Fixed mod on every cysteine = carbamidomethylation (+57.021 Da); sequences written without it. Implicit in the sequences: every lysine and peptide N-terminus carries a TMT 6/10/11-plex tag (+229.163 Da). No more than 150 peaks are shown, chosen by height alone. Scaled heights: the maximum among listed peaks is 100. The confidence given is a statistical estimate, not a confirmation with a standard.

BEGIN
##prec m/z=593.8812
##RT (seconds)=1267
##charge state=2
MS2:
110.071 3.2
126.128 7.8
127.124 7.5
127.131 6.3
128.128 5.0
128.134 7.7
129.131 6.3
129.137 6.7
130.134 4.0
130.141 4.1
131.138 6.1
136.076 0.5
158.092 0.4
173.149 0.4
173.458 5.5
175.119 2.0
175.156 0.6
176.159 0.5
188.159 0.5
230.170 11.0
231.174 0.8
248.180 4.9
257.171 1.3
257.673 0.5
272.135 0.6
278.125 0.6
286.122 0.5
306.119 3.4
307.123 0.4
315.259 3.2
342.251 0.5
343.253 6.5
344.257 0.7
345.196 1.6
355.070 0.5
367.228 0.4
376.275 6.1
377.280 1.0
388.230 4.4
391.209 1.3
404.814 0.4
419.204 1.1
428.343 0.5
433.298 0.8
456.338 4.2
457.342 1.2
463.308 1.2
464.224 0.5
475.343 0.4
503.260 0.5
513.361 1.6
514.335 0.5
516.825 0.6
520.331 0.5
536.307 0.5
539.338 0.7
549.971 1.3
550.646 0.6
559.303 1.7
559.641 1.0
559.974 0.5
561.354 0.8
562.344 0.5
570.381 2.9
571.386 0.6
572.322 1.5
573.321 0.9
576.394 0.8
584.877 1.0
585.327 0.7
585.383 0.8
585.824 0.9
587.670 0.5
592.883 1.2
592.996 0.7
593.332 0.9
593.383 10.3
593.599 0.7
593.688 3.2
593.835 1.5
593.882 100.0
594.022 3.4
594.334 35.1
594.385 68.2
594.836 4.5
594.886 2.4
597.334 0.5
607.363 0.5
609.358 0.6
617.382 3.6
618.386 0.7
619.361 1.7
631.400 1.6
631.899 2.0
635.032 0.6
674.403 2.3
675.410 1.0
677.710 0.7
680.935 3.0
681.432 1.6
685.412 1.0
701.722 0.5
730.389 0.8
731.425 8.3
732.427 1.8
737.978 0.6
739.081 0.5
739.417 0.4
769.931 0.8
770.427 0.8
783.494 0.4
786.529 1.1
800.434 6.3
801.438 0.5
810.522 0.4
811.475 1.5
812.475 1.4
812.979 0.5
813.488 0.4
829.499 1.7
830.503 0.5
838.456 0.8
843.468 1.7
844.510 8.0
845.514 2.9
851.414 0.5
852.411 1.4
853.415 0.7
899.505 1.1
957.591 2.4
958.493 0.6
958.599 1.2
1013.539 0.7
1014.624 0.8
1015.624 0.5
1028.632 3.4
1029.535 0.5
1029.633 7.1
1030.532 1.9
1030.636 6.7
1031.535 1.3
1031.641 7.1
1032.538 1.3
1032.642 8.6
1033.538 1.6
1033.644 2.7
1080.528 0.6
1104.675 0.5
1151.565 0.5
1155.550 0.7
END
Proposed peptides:
1. LLGGPGSK, probability 0.99
Modified residues: only the fixed ones
Calculated monoisotopic mass: 1185.7487 Da
Bonds covered: 7 of 7
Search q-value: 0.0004
Measured neutral mass: 1185.748 Da
Fragment assignments:
ion	m/z
y1	376.275
y2	463.308
y3	520.331
y4	617.382
y5	674.403
y6	731.425
y7	844.510
b1	343.253
b2	456.338
b3	513.361
b4	570.381
a1	315.259
a2	428.343
parent-H2O(2+)	584.877
parent(2+)	593.882
cleaved tag	230.170
reporter ion	126.128
reporter ion	127.124
reporter ion	127.131
reporter ion	128.128
reporter ion	128.134
reporter ion	129.131
reporter ion	129.137
reporter ion	130.134
reporter ion	130.141
reporter ion	131.138
cleaved tag+i	231.174
b1+i	344.257
y1+i	377.280
b2+i	457.342
b4+i	571.386
parent-H2O(2+)+i	585.383
parent(2+)+i	594.385
parent(2+)+2i	594.886
y4+i	618.386
y5+i	675.410
y6+i	732.427
y7+i	845.514

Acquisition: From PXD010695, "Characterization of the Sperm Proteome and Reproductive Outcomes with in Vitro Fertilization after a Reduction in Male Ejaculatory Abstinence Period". Organism(s): Homo sapiens. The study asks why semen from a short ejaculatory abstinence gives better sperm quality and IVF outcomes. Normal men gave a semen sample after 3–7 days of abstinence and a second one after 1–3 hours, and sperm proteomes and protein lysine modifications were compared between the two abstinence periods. The sample: material: sperm from semen; clinical group: normal. Peptides were produced with trypsin as the protease. Mass spectrometer: Orbitrap Fusion. Fragmentation method: HCD.